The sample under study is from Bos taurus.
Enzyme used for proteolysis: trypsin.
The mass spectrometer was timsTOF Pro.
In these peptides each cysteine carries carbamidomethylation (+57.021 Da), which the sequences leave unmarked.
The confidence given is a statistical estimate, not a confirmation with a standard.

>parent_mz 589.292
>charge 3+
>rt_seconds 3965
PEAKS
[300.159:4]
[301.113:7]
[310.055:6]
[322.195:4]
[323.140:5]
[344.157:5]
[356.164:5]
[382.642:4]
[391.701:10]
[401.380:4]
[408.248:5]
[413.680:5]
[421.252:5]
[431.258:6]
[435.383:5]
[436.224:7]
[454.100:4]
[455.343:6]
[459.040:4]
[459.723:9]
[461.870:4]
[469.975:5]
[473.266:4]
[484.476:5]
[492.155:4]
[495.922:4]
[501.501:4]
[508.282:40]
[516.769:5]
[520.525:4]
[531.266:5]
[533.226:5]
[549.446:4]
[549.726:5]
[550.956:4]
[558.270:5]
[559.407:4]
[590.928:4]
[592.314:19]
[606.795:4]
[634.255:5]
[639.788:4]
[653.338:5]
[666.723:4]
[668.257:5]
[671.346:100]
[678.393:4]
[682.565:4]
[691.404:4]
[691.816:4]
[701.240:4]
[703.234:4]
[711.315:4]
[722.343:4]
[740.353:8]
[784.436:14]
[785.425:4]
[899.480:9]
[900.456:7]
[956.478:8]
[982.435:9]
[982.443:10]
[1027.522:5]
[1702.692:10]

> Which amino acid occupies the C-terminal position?
R, that is, arginine.

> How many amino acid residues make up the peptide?
Its length is 16 residues.

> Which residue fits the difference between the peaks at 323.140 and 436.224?
With a residue mass of 113.084, leucine or isoleucine (L/I) matches the gap of 113.084.

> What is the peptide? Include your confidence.
ANHLGVM(ox)AGDIYSVFR
Conf.: 99%
Other possibilities: none

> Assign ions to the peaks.
671.346 is y5, 508.282 is y4, 592.314 is b6, 784.436 is y6, 982.443 is b10, 899.480 is y7, 956.478 is y8, 436.224 is b4, 653.338 is y5-H2O, 323.140 is b3, 1027.522 is y9, 421.252 is y3, 722.343 is b7-NH3

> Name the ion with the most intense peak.
That peak, m/z 671.346, is y5: the last 5 residues (YSVFR), charge 1+.

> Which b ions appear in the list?
b3, b4, b6 and b10.

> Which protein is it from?
Perilipin-2 (PLIN2, Q9TUM6), residues 343 to 358; number of other genes with the same peptide: 3.